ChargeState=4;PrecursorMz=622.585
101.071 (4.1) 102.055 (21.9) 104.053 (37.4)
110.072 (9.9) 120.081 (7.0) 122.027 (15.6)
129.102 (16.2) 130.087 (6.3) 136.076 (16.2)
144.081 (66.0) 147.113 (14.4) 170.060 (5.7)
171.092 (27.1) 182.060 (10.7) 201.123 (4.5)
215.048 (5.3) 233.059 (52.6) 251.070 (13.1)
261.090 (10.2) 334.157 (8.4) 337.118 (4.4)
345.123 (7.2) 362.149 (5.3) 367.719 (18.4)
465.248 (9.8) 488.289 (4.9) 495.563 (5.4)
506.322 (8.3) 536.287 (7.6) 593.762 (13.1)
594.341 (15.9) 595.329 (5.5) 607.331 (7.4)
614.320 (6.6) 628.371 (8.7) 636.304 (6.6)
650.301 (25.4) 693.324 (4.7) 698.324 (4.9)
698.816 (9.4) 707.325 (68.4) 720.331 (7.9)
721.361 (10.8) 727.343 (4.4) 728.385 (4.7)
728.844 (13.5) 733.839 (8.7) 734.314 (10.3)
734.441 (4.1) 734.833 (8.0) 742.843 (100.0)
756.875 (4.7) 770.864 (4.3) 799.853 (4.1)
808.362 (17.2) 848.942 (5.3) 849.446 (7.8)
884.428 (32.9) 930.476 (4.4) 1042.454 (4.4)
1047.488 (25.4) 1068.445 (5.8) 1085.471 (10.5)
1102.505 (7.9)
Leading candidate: LRVHLDIQVGEHANNYPEIAAK 0.90
Modifications: none | Formula: C110H175N33O33 | Theoretical neutral mass: 2486.3030 Da | Intensity explained: 20% | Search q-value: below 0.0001 | Protein match: Transmembrane emp24 domain-containing protein 4 (Tmed4, Q8R1V4) | Residues: 129-150 | Precursor neutral mass: 2486.311 Da
Matched peaks: y1+ at 147.113, y6+ at 628.371, y11++ at 614.320, y14++ at 756.875, b4+ at 506.322, b6+ at 734.441, b6++ at 367.719, b8++ at 488.289, b15++ at 848.942, b16++ at 930.476, y1-H2O+ at 129.102, y1-NH3+ at 130.087, y2-NH3+ at 201.123, y13-H2O++ at 698.324, y13-NH3++ at 698.816, imm. Q at 101.071, imm. E at 102.055, imm. H at 110.072, imm. Y at 136.076, b15++ isotope at 849.446

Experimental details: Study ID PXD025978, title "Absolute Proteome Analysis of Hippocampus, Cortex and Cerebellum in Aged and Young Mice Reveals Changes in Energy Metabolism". Biological source: Mus musculus. Sample conditions: strain: C57BL/10J; extract: SDS lysate, MED FASP LysC and trypsin digest. The digestion used trypsin. The spectra come from Q Exactive HF, and fragmentation was by HCD.